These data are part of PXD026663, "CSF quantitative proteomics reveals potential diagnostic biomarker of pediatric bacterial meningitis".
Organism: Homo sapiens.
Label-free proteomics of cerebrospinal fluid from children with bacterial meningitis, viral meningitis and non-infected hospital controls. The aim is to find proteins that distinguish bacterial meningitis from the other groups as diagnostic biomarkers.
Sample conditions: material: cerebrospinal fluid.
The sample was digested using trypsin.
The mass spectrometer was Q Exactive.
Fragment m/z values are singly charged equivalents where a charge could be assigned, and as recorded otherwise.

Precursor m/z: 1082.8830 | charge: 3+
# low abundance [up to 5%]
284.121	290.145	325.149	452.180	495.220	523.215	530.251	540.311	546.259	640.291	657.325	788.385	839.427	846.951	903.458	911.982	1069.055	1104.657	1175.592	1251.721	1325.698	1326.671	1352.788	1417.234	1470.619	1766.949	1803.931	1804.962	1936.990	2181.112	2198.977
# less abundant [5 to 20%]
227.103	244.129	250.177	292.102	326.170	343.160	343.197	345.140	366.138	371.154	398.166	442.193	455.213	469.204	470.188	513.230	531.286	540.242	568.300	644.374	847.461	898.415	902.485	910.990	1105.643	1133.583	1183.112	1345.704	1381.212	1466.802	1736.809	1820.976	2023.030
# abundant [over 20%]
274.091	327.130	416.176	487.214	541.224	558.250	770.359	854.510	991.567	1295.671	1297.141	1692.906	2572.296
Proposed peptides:
1. GTE(+57.02)AAAVPEVELSDQPENTFLHPIIQIDR [55%]
2. (+57.02)-GTEAAAVPEVELSDQPENTFLHPIIQIDR [5%]
The site of the modification is ambiguous.
Neutral mass: 3245.627 Da
Matched peaks, taking the likeliest candidate: 227.103 -> int PE, 290.145 -> y2, 326.170 -> int VPE, 327.130 -> b3-H2O, 345.140 -> b3, 398.166 -> b4-H2O, 416.176 -> b4, 442.193 -> int PENT, 455.213 -> int PEVE, 469.204 -> b5-H2O, 470.188 -> int DQPE, 487.214 -> b5, 531.286 -> y4, 540.242 -> b6-H2O, 558.250 -> b6, 568.300 -> int PEVEL, 644.374 -> y5, 657.325 -> b7, 846.951 -> y14++, 854.510 -> y7, 902.485 -> y15-NH3++, 910.990 -> y15++, 991.567 -> y8, 1104.657 -> y9, 1251.721 -> y10, 1295.671 -> y22++, 1352.788 -> y11, 1466.802 -> y12, 1692.906 -> y14, 1803.931 -> y15-NH3, 1820.976 -> y15, 2023.030 -> y17, 2572.296 -> y22-H2O